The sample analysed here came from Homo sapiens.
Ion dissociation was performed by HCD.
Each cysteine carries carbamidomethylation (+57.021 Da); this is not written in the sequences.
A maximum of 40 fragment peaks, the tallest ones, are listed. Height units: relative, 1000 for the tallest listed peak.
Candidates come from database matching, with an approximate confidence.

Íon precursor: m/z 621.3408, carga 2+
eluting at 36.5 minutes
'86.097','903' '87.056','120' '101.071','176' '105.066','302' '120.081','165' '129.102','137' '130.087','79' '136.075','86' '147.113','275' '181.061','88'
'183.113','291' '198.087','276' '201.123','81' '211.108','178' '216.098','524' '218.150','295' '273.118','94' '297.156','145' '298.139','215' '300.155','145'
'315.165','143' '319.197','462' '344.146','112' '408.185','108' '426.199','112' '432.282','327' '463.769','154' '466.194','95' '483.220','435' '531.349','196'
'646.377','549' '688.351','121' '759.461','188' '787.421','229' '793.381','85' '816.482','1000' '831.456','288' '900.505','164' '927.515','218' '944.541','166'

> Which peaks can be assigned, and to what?
86.10 (imm(L/I)), 101.07 (imm(Q)), 129.10 (y1-H2O), 130.09 (y1-NH3), 147.11 (y1), 183.11 (a2), 198.09 (internal SQ-H2O), 201.12 (y2-NH3), 211.11 (b2), 216.10 (internal SQ), 218.15 (y2), 273.12 (internal SQG), 297.16 (internal VSQ-H2O), 298.14 (b3), 315.17 (internal VSQ), 319.20 (y3), 408.19 (b4-H2O), 426.20 (b4), 432.28 (y4), 463.77 (y9-H2O++), 466.19 (b5-NH3), 483.22 (b5), 531.35 (y5), 646.38 (y6), 759.46 (y7), 816.48 (y8), 927.52 (y9-NH3), 944.54 (y9)

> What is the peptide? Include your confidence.
#1 [Gln->pyro-Glu]-QVSQGLDVLTAK (confidence 0.99)

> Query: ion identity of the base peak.
m/z 816.482 is labelled y8, which refers to the last 8 residues (GLDVLTAK), charge 1+.